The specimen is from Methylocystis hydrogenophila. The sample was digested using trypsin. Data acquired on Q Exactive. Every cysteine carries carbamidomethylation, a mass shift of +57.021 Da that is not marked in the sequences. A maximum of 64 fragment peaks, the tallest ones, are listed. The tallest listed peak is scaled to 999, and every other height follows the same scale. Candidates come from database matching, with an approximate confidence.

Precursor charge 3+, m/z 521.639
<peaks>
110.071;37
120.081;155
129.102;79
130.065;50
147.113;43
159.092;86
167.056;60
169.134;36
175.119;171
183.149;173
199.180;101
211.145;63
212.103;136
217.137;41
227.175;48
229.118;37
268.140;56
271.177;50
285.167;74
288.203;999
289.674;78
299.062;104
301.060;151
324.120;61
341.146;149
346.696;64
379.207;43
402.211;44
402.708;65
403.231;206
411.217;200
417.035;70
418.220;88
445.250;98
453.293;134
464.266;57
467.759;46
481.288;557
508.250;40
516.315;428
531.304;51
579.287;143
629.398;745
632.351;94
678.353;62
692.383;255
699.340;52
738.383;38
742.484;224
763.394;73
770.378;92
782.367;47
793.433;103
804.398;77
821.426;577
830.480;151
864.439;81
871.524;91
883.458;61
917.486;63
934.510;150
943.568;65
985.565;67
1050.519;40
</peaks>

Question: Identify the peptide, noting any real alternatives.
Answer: QRPVPNELLLDIR
Certainty: firm, 99%

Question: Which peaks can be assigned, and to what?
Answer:
- y1, 175.119
- internal LL-CO, 199.180
- internal PN, 212.103
- internal LL, 227.175
- internal LD, 229.118
- b2-NH3, 268.140
- y2-NH3, 271.177
- b2, 285.167
- y2, 288.203
- b5²⁺, 289.674
- internal PNE, 341.146
- b6²⁺, 346.696
- b7-H2O²⁺, 402.211
- b7-NH3²⁺, 402.708
- y3, 403.231
- b7²⁺, 411.217
- a4, 453.293
- b4-NH3, 464.266
- b8²⁺, 467.759
- b4, 481.288
- y4, 516.315
- y5, 629.398
- b6, 692.383
- y6, 742.484
- a7, 793.433
- b7-NH3, 804.398
- b7, 821.426
- y7, 871.524
- b8-NH3, 917.486
- b8, 934.510
- y8, 985.565

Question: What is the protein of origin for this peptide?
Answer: DGQHR domain-containing protein (LMG27198_16750, A0A9W6GTC4, Methylocystis echinoides), residues 174 to 186; number of other genes with the same peptide: 2.